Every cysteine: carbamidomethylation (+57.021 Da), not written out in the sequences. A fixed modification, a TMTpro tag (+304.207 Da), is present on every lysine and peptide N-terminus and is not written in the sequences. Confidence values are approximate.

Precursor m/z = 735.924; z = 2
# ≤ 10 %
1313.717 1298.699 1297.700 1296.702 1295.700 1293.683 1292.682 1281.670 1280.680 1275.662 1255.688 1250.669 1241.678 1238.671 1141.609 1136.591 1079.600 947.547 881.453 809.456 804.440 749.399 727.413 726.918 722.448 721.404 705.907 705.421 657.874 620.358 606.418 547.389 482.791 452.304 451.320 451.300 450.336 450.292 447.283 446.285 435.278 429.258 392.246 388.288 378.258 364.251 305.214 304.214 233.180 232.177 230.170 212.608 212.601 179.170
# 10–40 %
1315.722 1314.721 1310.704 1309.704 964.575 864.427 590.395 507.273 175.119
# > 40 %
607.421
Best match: SDLEDKR, probability 98%
Chemical formula: C50[13C]14H109N13[15N]4O21
Calculated mass: 1469.8335 Da
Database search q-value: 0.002
Species: Rattus norvegicus
Residues whose order the peaks leave open: none
Labelled peaks:
175.12  y1
607.42  y2
722.45  y3
964.58  y5
482.79  y5 2+
1079.60  y6
392.25  b1
507.27  b2
620.36  b3
749.40  b4
864.43  b5
590.40  y2-NH3
705.42  y3-NH3
947.55  y5-NH3
364.25  a1
721.40  a4
726.92  precursor-H2O 2+
727.41  precursor-NH3 2+
305.21  cleaved tag

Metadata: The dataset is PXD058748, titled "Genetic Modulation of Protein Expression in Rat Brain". organism=Rattus norvegicus. The sample: material: whole brain. Digestion enzyme: trypsin. Run on Orbitrap Fusion, fragmented with HCD.